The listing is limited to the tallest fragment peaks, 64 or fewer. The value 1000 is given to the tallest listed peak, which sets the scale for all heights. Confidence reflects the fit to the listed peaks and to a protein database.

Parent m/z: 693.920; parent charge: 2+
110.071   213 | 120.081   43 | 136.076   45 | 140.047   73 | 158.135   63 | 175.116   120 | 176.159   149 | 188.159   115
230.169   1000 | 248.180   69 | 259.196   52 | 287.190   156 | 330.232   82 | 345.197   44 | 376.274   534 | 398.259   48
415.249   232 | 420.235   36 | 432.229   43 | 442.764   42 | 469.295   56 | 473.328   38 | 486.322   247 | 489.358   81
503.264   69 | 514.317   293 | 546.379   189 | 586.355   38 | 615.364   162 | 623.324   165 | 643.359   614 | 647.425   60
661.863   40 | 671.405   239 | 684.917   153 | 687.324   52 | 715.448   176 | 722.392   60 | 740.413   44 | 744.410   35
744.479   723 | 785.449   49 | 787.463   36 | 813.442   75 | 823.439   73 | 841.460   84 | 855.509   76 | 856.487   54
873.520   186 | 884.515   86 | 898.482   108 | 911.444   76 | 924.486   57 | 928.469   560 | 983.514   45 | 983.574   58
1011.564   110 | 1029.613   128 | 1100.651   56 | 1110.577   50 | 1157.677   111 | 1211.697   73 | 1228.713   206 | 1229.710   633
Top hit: [TMT6plex]-GAGVEPTGLK[TMT6plex]
Estimated confidence: 0.99
Calculated monoisotopic mass: 1385.8284 Da; Matched intensity: 57%; Cleavages seen: 9 of 9; Species: Nematostella vectensis; Termini: one end was not made by the enzyme
Interpreted peaks:
m/z 230.17: intact tag
m/z 259.20: a(1)
m/z 287.19: b(1)
m/z 330.23: a(2)
m/z 376.27: y(1)
m/z 415.25: b(3)
m/z 486.32: a(4)
m/z 489.36: y(2)
m/z 514.32: b(4)
m/z 546.38: y(3)
m/z 615.36: a(5)
m/z 643.36: b(5)
m/z 647.43: y(4)
m/z 684.92: precursor-H2O^2
m/z 740.41: b(6)
m/z 744.48: y(5)
m/z 841.46: b(7)
m/z 855.51: y(6)-H2O
m/z 856.49: y(6)-NH3
m/z 873.52: y(6)
m/z 898.48: b(8)
m/z 983.57: a(9)
m/z 1011.56: b(9)
m/z 1029.61: y(8)
m/z 1100.65: y(9)

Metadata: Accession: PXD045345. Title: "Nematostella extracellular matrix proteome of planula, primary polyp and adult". The biological source of the sample is Nematostella vectensis. Sample conditions: material: decellularized mesoglea (extracellular matrix). Digestion: trypsin. The spectra were recorded on Q Exactive.